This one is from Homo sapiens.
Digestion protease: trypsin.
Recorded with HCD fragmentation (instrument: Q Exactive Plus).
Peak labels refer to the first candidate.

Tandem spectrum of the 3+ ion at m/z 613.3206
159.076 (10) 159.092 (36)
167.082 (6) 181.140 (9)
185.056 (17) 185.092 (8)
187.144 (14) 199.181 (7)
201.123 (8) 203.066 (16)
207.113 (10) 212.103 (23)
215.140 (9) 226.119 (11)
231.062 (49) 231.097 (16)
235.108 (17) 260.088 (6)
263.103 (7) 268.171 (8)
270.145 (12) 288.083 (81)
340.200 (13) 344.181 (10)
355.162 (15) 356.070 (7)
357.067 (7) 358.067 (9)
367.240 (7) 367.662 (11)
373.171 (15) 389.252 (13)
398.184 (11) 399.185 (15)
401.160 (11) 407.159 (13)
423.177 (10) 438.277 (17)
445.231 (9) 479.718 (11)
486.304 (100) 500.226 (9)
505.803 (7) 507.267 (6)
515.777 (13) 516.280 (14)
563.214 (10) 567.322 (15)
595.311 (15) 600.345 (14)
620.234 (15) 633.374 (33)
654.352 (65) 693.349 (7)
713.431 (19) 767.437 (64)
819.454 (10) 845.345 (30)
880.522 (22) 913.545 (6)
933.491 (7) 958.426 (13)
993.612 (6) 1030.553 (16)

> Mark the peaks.
181.140 is y1, 268.171 is y2, 367.240 is y3, 438.277 is y4, 567.322 is y5, 654.352 is y6, 767.437 is y7, 880.522 is y8, 993.612 is y9, 563.214 is b5, 620.234 is b6, 845.345 is b8, 958.426 is b9, 185.092 is b2-CH4SO

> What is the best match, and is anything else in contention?
1) TM(+15.99)QGEGPQLLLSEAVSR(+6.02) (prob. 99%)

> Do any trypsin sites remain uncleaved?
No missed cleavages.

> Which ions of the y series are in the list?
y1, y2, y3, y4, y5, y6, y7, y8 and y9.